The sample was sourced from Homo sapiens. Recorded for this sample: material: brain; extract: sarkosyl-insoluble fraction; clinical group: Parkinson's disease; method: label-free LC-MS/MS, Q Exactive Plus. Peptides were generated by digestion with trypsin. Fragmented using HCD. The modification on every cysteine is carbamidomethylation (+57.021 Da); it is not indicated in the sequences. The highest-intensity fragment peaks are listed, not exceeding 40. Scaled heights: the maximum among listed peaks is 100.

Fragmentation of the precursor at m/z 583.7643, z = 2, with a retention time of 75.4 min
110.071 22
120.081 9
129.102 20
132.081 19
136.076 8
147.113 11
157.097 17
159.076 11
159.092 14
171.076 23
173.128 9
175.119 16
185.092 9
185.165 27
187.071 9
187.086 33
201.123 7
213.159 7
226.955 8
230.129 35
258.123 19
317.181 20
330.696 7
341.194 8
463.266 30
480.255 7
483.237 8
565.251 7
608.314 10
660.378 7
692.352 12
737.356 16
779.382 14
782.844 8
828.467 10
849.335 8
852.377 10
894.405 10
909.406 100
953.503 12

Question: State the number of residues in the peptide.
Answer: 10 residues in total.

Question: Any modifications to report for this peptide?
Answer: No reportable modification.

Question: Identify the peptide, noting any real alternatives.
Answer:
1) AWGDEQSAFR | 99%

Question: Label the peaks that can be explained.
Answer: immonium F at 120.081, immonium W at 159.092, y1 at 175.119, a2 at 230.129, b2 at 258.123, y4 at 480.255, y5 at 608.314, y6 at 737.356, y7 at 852.377, y8 at 909.406

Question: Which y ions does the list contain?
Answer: y1, y4, y5, y6, y7 and y8.